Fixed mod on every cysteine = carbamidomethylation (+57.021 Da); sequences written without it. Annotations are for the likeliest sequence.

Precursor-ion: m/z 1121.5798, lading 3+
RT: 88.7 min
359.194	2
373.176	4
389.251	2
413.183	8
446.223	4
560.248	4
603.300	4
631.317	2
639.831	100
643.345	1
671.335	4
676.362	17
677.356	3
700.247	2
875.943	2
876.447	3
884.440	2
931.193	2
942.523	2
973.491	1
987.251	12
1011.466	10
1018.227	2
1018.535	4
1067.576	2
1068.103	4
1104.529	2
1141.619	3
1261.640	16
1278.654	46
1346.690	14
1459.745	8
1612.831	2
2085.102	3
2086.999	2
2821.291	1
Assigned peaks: 389.25 y3 +TIR | 676.36 y6 +SAE | 1278.65 y11 | 639.83 y11++ | 875.94 y15++ | 1346.69 y23++ | 359.19 b3 +TKE | 446.22 b4 +S | 671.34 b7 +PGA | 1612.83 b15 | 2085.10 b19 | 1261.64 y11-NH3 | 631.32 y11-NH3++ | 643.35 a7 | 413.18 internal-PWE | 560.25 internal-PWEF | 603.30 internal-PPRHD | 876.45 y15++ iso1
Top candidate: TKESPGAPWEFVGLLPLFDPPRHDSAETIR
Probability correct: 0.60
Other candidates: other (prob. 0.40)
Precursor neutral mass: 3361.718 Da

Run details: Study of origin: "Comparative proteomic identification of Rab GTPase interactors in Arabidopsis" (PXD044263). In terms of species, the sample is from Arabidopsis thaliana. Experimental condition: strain: Col-0; material: roots; treatment: naphthyl acetic acid; dose: 5 µM; time: 3 days after treatment (17 days growth); medium: 0.3x Murashige and Skoog, 1% sucrose, liquid; extract: anti-GFP co-immunoprecipitation of crosslinked microsomes. The enzyme used for digestion was trypsin. Instrument used: Q Exactive.